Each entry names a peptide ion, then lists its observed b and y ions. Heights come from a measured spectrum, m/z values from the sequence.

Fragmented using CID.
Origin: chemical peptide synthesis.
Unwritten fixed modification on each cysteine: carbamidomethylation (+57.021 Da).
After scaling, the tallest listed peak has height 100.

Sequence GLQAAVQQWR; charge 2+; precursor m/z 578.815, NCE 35
171.113 2 b2+
175.119 8 y1+
299.171 22 b3+
358.696 1 y5++
361.198 68 y2+
370.208 21 b4+
394.214 1 y6++
441.246 63 b5+
489.257 56 y3+
493.762 55 y8++
540.314 96 b6+
550.304 2 y9++
617.315 100 y4+
668.373 30 b7+
716.384 99 y5+
787.421 54 y6+
796.431 54 b8+
858.458 54 y7+
982.510 44 b9+
986.517 4 y8+

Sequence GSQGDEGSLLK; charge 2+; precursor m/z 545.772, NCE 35
260.197 9 y2+
273.119 4 b3+
323.692 1 y6++
330.141 5 b4+
373.281 7 y3+
381.206 1 y7++
445.168 7 b5+
460.313 6 y4+
473.746 100 y9++
517.262 28 y10++
517.334 28 y5+
574.210 5 b6+
631.232 2 b7+
646.377 18 y6+
718.264 2 b8+
761.404 16 y7+
818.425 94 y8+
831.348 5 b9+
944.432 15 b10+
946.484 7 y9+

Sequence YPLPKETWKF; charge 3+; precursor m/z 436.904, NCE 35
166.086 6 y1+
261.123 9 b2+
291.158 1 y4++
294.181 3 y2+
300.181 1 b5++
355.679 3 y5++
364.703 2 b6++
374.207 4 b3+
415.226 2 b7++
468.253 19 y7++
471.260 1 b4+
480.261 3 y3+
508.266 1 b8++
524.795 41 y8++
572.313 10 b9++
573.321 100 y9++
581.308 11 y4+
599.355 3 b5+
710.351 2 y5+
728.398 1 b6+
829.445 1 b7+
838.446 1 y6+
935.499 7 y7+
1015.525 1 b8+
1048.583 1 y8+

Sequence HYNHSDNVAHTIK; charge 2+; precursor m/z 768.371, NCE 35
260.197 7 y2+
301.130 25 b2+
361.245 22 y3+
377.649 2 b6++
484.204 3 b8++
498.303 14 y4+
519.723 5 b9++
552.231 25 b4+
561.289 7 y10++
569.341 22 y5+
588.253 14 b10++
618.310 25 y11++
638.776 80 b11++
639.263 80 b5+
668.409 30 y6+
695.318 28 b12++
699.842 100 y12++
754.290 37 b6+
782.452 34 y7+
868.333 6 b7+
897.479 14 y8+
967.402 19 b8+
984.511 29 y9+
1038.439 26 b9+
1121.570 36 y10+
1175.498 35 b10+
1235.613 71 y11+
1276.545 4 b11+
1398.676 5 y12+

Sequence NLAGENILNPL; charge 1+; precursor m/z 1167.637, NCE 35
343.198 1 y3+
356.193 1 b4+
456.282 1 y4+
485.235 5 b5+
569.366 1 y5+
599.278 4 b6+
683.409 2 y6+
712.362 34 b7+
812.451 1 y7+
825.446 24 b8+
869.473 3 y8+
939.489 100 b9+
940.510 8 y9+
1036.542 9 b10+
1053.594 1 y10+

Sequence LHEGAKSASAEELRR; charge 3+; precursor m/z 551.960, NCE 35
166.114 1 y2++
175.119 3 y1+
219.111 1 b4++
251.150 24 b2+
287.177 2 y4++
318.677 1 b6++
331.220 1 y2+
351.698 1 y5++
362.193 3 b7++
380.193 10 b3+
387.217 1 y6++
397.711 1 b8++
430.733 1 y7++
437.214 1 b4+
441.227 1 b9++
444.304 1 y3+
466.251 1 y8++
509.767 4 y9++
573.347 1 y4+
573.815 6 y10++
605.789 1 b12++
609.333 4 y11++
636.346 1 b6+
637.844 42 y12++
662.331 1 b13++
702.365 100 y13++
702.389 100 y5+
723.378 1 b7+
740.381 6 b14++
770.895 4 y14++
773.426 1 y6+
794.416 1 b8+
860.458 1 y7+
881.448 1 b9+
931.496 1 y8+
1018.528 1 y9+
1081.527 1 b11+
1210.570 1 b12+

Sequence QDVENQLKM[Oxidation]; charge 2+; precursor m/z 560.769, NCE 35
166.053 34 y1+
244.093 21 b2+
294.148 100 y2+
325.171 7 y5++
343.161 25 b3+
389.692 10 y6++
407.232 62 y3+
439.226 12 y7++
472.204 12 b4+
496.740 2 y8++
535.291 36 y4+
586.247 7 b5+
649.334 77 y5+
714.305 13 b6+
778.376 61 y6+
827.389 30 b7+
877.445 40 y7+
955.484 55 b8+
992.472 4 y8+

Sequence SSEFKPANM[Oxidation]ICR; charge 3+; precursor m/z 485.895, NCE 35
175.071 10 b2+
175.119 10 y1+
224.620 1 y3++
290.142 1 b5++
298.138 2 y4++
304.114 3 b3+
335.150 5 y2+
338.669 1 b6++
355.160 2 y5++
374.187 1 b7++
431.209 1 b8++
439.205 3 y7++
448.234 9 y3+
451.182 4 b4+
503.252 10 y8++
504.726 5 b9++
561.268 1 b10++
576.786 56 y9++
579.277 1 b5+
595.269 2 y4+
641.284 100 b11++
641.308 100 y10++
684.824 5 y11++
709.312 1 y5+
747.367 1 b7+
780.349 1 y6+
861.410 1 b8+
877.402 2 y7+
1008.445 1 b9+

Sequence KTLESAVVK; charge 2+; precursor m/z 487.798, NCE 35
147.113 12 y1+
230.150 6 b2+
246.181 16 y2+
252.163 1 y5++
280.158 1 b5++
315.676 2 b6++
316.684 1 y6++
343.234 3 b3+
345.250 4 y3+
365.211 2 b7++
373.226 3 y7++
416.287 4 y4+
423.750 8 y8++
472.277 11 b4+
503.319 15 y5+
559.309 3 b5+
630.346 6 b6+
632.361 12 y6+
729.414 27 b7+
745.445 47 y7+
828.483 52 b8+
846.493 100 y8+